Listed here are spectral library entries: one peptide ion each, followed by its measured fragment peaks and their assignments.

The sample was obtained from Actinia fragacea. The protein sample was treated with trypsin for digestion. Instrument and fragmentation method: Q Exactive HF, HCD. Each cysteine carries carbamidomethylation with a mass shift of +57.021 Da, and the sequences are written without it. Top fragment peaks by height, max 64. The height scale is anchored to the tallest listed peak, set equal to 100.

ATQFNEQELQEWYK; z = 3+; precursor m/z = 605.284
100.0754:12
101.0707:41 imm. Q
102.0548:53 imm. E
110.0710:22
120.0803:70 imm. F
129.0655:25
129.1017:48 y1-H2O
130.0492:15
130.0857:31 y1-NH3
136.0750:100 imm. Y
143.1172:12
145.0966:23 a2
147.0756:9 y2-NH3^2+
147.1119:57 y1
155.0808:10 b2-H2O
159.0908:30 imm. W
173.0913:16 b2
175.1181:17
183.1482:12
197.1277:14
201.1224:27
203.1012:10
213.0859:17
215.1379:20 internal EL-CO
229.1173:22
240.0967:17 internal EQ-H2O
241.0795:10
242.1483:13 internal LQ
243.1330:17 internal EL
244.0917:17 internal NE
248.1586:10
258.1071:24 internal EQ
261.1210:13
276.1323:14 internal QF
283.1024:18
283.1389:23 b3-H2O
301.1495:11 b3
303.7762:12
303.7942:10
310.1742:31 y2
325.1849:13
351.1628:26
360.1900:10
361.1909:11
365.1432:11
371.1891:13 internal QEL
444.1845:10 internal QEW
446.2817:9
474.2737:9
478.2408:21 y3-H2O
492.2878:12
493.2000:11
496.2534:16 y3
577.3080:18
584.3724:18
585.3741:27
625.2939:31 y4
674.2766:9 b6-NH3
691.2967:14 b6
736.3261:23 y5-NH3
753.3525:41 y5
813.4846:18
866.4360:40 y6
995.4720:21 y7
Posterior probability: 0.99

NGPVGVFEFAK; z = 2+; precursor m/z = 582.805
101.0707:13
102.0549:21 imm. E
104.0527:13
110.0711:28
116.0704:19
120.0804:83 imm. F
127.0861:11
129.1017:37 y1-H2O
130.0495:10
130.0855:16 y1-NH3
136.0751:48
143.1171:10
144.0758:9 a2
147.0755:15
147.1120:38 y1
155.0807:21
159.0756:13
159.0908:14
169.0963:9
169.1326:41
171.1119:11
172.0707:10 b2
173.0911:11
173.1279:21
175.1180:22
183.1482:11
187.1065:10
197.1275:23
201.1221:21 y2-NH3
211.1430:16
215.1379:13
218.1488:12 y2
224.1016:21
233.0906:13
235.1064:72
250.1172:63
252.0964:27 b3-NH3
254.1481:12 internal GPV
260.1955:22
261.0867:9
263.1010:24
269.1229:22 b3
277.1165:13
278.1120:15
303.7769:9
323.1687:12
324.2263:18
365.2170:21 y3
458.3043:10
494.2573:13 y4
497.2707:17 y9^2+
559.3538:19
630.3892:42
641.3269:35 y5
731.3860:19
740.3902:16 y6
743.4698:14
797.4150:100 y7
802.4226:18
830.5057:18
887.5247:81
896.4838:26 y8
903.4744:26
1060.5520:25
Posterior probability: 0.99

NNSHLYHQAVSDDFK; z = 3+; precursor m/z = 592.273
101.0709:45 imm. Q
102.0549:16
110.0711:82 imm. H
120.0804:47 imm. F
129.1017:82 y1-H2O
130.0495:11
130.0857:38 y1-NH3
133.0424:34
136.0751:38 imm. Y
143.1172:9
147.0757:68
147.1121:66 y1
159.0757:10
159.0907:12
169.0965:10
173.0912:11
175.1180:22
184.0708:27
185.0909:10
201.0858:12
201.1223:15
211.1068:13
212.0655:19 b2-NH3
216.0969:10
225.0973:18 internal SH
228.1331:78
229.0920:25 b2
229.1533:16
244.0918:9
276.1693:9 y2-H2O
294.1434:50
294.1796:99 y2
299.1698:100 internal QAV
318.0916:22 internal SDD
330.1385:22
338.1803:10 internal SHL
365.1797:30
375.1970:13
390.1855:14
409.2060:11 y3
418.2425:24
419.6993:10
425.1846:9 b7-NH3^2+
433.6960:10 b7^2+
442.2103:13
446.2384:17
489.2131:9 b8-NH3^2+
497.7246:19 b8^2+
512.2524:15
524.2356:9 y4
524.7306:10 b9-NH3^2+
533.2427:24 b9^2+
566.2619:12 b5
574.2640:10 b10-NH3^2+
582.7894:13
611.2643:26 y5
710.3298:16 y6
729.3276:11 b6
781.3693:31 y7
866.3878:16 b7
869.4244:12
888.4174:13
892.3973:11 y8-NH3
910.4184:10
Posterior probability: 0.99